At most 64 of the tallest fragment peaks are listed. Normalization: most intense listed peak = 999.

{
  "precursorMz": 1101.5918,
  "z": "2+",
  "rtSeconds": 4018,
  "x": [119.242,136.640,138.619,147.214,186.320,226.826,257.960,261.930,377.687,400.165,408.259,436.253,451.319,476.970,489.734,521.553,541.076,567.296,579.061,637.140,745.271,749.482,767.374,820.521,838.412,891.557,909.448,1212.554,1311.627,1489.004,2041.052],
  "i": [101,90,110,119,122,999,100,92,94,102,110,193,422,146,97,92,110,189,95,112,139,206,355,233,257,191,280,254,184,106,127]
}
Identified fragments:
451.319 → y1 +K[TMTpro]
749.482 → y4 +GQI
820.521 → y5 +A
891.557 → y6 +A
436.253 → b1 +[TMTpro]-M
567.296 → b2 +M
767.374 → b4 +AE
838.412 → b5 +A
909.448 → b6 +A
1212.554 → b9 +STD
1311.627 → b10 +V
408.259 → a1
Candidates:
* [TMTpro]-MMAEAASTDVAAGQIK[TMTpro]	0.99
Mods: a TMTpro tag on the N-terminus and a TMTpro tag on K16; Chemical formula: C81[13C]14H162N20[15N]4O30S2; Calculated mass: 2201.1681 Da; Precursor mass error: +0.4 ppm; Share of listed intensity explained: 49%; Bonds covered: 10 of 15; Protein's organism: Bdellovibrio bacteriovorus; Observed mass: 2201.169 Da

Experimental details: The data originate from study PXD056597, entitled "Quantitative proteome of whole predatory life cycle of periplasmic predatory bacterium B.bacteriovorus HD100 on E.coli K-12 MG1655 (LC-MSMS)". The analysed material came from Bdellovibrio bacteriovorus HD100. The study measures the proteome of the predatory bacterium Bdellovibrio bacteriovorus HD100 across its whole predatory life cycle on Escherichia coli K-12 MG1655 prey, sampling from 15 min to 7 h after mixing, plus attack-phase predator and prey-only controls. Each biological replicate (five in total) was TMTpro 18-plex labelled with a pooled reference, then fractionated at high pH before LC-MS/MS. Sample details: strain: HD100 and K-12 MG1655; material: cell pellet; genotype: wild type; medium: Ca/HEPES buffer. The peptides come from proteins digested with trypsin. Instrument: Orbitrap Fusion Lumos.